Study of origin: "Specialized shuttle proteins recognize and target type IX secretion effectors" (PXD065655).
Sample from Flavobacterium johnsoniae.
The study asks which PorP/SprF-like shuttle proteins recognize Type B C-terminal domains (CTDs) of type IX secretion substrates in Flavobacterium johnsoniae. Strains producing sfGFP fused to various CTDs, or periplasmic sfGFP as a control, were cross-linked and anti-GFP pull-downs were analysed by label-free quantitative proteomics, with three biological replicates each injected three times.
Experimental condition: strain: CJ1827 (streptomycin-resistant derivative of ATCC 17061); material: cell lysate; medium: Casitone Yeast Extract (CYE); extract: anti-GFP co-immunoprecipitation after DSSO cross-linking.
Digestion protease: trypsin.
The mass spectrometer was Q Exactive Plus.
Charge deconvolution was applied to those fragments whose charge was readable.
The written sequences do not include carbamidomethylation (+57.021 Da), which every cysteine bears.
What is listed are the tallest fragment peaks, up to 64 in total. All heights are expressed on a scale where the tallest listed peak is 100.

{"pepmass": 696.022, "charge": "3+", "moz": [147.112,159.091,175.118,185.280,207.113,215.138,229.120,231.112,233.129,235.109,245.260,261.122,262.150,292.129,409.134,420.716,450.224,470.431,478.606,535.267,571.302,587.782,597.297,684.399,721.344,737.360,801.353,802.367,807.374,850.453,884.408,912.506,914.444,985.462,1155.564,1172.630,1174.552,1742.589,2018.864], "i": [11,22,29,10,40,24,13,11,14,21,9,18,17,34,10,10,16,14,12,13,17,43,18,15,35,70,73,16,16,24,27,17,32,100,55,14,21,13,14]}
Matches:
1. VEKDVILDPYLGM(+15.99)FSTSR: secure
Backbone bonds with an ion: 10 of 17; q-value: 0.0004; Protein: Aminopeptidase N-like protein peptidase family M1 (Fjoh_3437, A5FEB2); Protein's organism: Flavobacterium johnsoniae; Precursor neutral mass: 2085.044 Da; Order not shown by the fragments: V1-E2, K3-V5, L7-D8, P9-Y10, G12-M13, S15-T16
Interpreted peaks: 175.12 y1; 229.12 b2; 262.15 y2; 450.22 y4; 571.30 b5; 587.78 y10²⁺; 597.30 y5; 684.40 b6; 737.36 y7-CH4SO; 801.35 y7; 912.51 b8; 914.44 y8; 1172.63 b10; 1174.55 y10